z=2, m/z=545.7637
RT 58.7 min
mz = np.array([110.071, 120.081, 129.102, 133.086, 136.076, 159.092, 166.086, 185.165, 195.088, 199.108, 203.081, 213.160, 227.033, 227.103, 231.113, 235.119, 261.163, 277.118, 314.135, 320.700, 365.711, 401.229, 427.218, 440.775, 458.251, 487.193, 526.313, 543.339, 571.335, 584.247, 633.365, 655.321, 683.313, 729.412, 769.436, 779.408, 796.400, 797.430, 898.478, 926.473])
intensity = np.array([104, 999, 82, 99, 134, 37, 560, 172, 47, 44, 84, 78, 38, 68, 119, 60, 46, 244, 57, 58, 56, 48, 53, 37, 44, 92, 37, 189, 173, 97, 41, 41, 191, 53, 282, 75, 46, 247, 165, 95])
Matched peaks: y1 at 166.086; b6 at 683.313; b7 at 796.400; y2-H2O at 277.118; a6 at 655.321; internal-HG at 195.088; internal-PH at 235.119; internal-HGYE at 487.193; internal-PHGYE at 584.247; Imm-H at 110.071; Imm-F at 120.081; Imm-Y at 136.076
Call: VPHGYEIEF
How sure: highly likely
Calculated mass: 1089.5131 Da
Error: -0.2 ppm
Matched intensity: 50%
Backbone bonds with an ion: 3 of 8
Protein match: Acetylcholinesterase (ACHE, P22303)
Precursor neutral mass: 1089.513 Da
Another precursor seems to contribute: FPRGLPEEF (2+, m/z 546.28): b3 at 401.229; b4 at 458.251; b5 at 571.335; b7 at 797.430; b8 at 926.473

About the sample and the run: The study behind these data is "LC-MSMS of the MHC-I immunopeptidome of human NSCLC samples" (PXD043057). The origin of the sample is Homo sapiens. Recorded for this sample: material: lung tumor tissue; clinical group: non-small cell lung carcinoma; extract: MHC class I immunoprecipitation (W6/32), eluted peptides. No protease digestion was performed before the peptides were measured. The spectra were recorded on orbitrap.